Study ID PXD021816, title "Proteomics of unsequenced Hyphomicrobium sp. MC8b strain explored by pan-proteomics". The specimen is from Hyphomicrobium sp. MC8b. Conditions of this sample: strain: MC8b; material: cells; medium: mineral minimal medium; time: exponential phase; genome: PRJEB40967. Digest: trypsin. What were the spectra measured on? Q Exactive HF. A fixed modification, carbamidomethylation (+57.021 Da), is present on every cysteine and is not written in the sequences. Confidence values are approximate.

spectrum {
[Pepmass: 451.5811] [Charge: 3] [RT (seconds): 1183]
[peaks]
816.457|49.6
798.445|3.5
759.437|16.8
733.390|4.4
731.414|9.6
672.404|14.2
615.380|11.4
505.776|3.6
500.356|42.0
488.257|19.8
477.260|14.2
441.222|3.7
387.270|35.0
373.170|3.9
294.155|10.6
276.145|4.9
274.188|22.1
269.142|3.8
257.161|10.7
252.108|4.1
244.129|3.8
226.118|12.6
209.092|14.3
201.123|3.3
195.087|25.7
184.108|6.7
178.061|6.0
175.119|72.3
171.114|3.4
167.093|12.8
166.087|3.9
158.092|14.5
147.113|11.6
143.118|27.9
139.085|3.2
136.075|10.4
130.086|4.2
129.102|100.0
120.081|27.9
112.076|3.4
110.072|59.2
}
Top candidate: DKVGHGSGDLIVR
Probability correct: 95%
Modified residues: none
Molecular formula: C57H97N19O19
Share of listed intensity explained: 62%
Backbone bonds with an ion: 11 of 12
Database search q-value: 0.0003
Identified fragments: 175.119 [y1] | 110.072 [imm(H)] | 816.457 [y8] | 500.356 [y4] | 387.270 [y3] | 195.087 [GH internal] | 274.188 [y2] | 759.437 [y7] | 158.092 [y1-NH3] | 672.404 [y6] | 477.260 [y9^2] | 167.093 [GH-CO internal] | 226.118 [b2-H2O] | 615.380 [y5] | 257.161 [y2-NH3] | 294.155 [VGH internal] | 252.108 [GHG internal] | 373.170 [SGDL internal] | 269.142 [b5^2] | 244.129 [b2] | 505.776 [y10^2] | 798.445 [y8-H2O]